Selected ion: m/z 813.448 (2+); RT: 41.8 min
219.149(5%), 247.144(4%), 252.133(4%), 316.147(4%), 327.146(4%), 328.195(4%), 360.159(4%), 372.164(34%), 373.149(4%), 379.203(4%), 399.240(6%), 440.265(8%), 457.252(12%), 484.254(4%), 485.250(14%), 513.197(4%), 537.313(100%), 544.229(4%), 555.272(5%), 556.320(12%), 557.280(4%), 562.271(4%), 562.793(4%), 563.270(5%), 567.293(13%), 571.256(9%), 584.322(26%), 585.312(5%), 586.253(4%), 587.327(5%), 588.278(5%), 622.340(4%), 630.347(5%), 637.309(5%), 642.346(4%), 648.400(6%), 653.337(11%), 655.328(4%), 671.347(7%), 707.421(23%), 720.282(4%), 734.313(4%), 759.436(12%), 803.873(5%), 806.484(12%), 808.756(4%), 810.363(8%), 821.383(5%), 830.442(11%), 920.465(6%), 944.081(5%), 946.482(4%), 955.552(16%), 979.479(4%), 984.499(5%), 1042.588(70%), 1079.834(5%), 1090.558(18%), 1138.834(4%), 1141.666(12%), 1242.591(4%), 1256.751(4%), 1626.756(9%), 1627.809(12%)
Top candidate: WANLVSPVSGVVLER (confidence 0.90)
Mods: none
Elemental formula: C74H120N20O21
Theoretical neutral mass: 1624.8937 Da
Intensity explained: 39%
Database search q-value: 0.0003
Organism: Caulobacter vibrioides
Peak assignments: 372.164: b(3), 399.240: y(3)-H2O, 457.252: a(4), 485.250: b(4), 556.320: a(5), 567.293: b(5)-NH3, 584.322: b(5), 653.337: b(6)-H2O, 671.347: b(6), 759.436: y(7), 955.552: y(9), 1042.588: y(10), 1141.666: y(11)
Likely interfering peptide: M[Oxidation]LGQFDLVGIPPAPR [z=2] - 537.313: y(5), 707.421: y(7), 806.484: y(8), 821.383: b(7), 1090.558: b(10)

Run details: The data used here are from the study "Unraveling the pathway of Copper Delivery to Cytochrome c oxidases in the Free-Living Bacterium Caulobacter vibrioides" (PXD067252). Sample source (organism): Caulobacter vibrioides NA1000. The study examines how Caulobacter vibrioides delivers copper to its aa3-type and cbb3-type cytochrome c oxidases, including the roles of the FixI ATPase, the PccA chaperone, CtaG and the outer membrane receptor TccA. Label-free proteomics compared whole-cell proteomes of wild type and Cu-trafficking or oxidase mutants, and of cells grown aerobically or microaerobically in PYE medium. Experimental condition: strain: NA1000; material: whole cells. Digest: trypsin. The instrument in this experiment was timsTOF Pro.